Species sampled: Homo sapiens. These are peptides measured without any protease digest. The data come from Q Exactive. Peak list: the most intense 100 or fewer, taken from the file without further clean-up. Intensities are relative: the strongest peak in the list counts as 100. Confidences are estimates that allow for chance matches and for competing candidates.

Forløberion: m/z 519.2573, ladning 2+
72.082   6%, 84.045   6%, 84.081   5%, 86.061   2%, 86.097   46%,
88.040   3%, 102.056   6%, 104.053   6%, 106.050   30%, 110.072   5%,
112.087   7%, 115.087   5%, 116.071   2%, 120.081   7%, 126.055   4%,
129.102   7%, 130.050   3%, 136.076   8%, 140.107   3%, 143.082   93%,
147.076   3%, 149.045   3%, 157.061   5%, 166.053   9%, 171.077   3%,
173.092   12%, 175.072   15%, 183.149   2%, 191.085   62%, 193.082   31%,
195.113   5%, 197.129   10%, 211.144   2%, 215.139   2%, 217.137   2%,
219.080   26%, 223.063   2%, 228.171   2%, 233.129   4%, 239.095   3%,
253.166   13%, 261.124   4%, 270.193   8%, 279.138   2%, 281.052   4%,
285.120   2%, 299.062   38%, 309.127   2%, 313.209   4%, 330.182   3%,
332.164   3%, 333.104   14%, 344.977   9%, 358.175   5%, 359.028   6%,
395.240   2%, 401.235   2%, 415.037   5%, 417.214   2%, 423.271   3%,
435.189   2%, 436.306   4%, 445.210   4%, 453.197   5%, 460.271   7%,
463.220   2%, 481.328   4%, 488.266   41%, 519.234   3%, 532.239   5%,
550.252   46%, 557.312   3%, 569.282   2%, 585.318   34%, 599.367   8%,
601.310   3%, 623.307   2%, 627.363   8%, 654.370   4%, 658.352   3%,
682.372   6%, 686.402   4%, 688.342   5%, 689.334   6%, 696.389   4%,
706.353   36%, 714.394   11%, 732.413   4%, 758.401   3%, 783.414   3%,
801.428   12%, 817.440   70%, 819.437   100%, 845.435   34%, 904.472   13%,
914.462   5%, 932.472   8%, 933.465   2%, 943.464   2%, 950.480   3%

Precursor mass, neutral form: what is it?
Computed: 1036.500 Da. Method: (m/z − 1.00728) × 2.

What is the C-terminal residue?
Serine, symbol S.

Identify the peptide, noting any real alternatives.
SMIRPPYSS
Certainty: 0.99

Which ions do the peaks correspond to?
86.097 [immonium L/I], 88.040 [y1-H2O], 104.053 [immonium M], 106.050 [y1], 112.087 [immonium R-NH3], 136.076 [immonium Y], 175.072 [y2-H2O], 191.085 [a2], 193.082 [y2], 195.113 [internal PP], 219.080 [b2], 233.129 [internal PY-CO], 261.124 [internal PY], 270.193 [internal IR], 332.164 [b3], 358.175 [internal PPY], 401.235 [internal MIR], 435.189 [y4-H2O], 445.210 [internal PPYS], 453.197 [y4], 460.271 [a4], 488.266 [b4], 532.239 [y5-H2O], 550.252 [y5], 585.318 [b5], 682.372 [b6], 688.342 [y6-H2O], 706.353 [y6], 801.428 [y7-H2O], 817.440 [a7], 819.437 [y7], 845.435 [b7], 904.472 [a8], 914.462 [b8-H2O], 932.472 [b8], 950.480 [y8]

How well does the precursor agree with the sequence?
The computed m/z is 519.2579; the error is therefore -1.1 ppm.

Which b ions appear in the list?
b2, b3, b4, b5, b6, b7 and b8.

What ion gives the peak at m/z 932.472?
m/z 932.472 is assigned as b8, that is, the first 8 residues (SMIRPPYS), charge 1+.